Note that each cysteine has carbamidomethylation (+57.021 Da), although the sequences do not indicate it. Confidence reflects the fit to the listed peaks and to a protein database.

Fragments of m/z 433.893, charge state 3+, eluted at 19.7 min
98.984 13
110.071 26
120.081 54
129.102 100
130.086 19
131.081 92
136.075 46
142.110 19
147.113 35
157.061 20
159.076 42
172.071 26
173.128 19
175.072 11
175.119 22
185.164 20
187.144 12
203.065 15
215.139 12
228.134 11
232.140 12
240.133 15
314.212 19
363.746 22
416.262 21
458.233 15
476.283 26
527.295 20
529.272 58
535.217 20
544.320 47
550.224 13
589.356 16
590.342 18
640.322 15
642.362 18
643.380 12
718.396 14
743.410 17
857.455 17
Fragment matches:
* 147.113 = y1
* 458.233 = y4
* 529.272 = y5
* 642.362 = y6
* 743.410 = y7
* 857.455 = y8
* 159.076 = b2
* 129.102 = y1-H2O
* 130.086 = y1-NH3
* 131.081 = a2
* 110.071 = Imm-H
Peptide: SAGNLNTIASHSK - 99%
Calculated monoisotopic mass: 1298.6579 Da
Species: Nasonia vitripennis
Order not shown by the fragments: S1-A2, G3-L5, S10-S12

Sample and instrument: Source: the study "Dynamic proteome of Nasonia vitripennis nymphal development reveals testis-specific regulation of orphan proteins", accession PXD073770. Organism: Nasonia vitripennis. Cleaved with trypsin. The instrument was Q Exactive HF.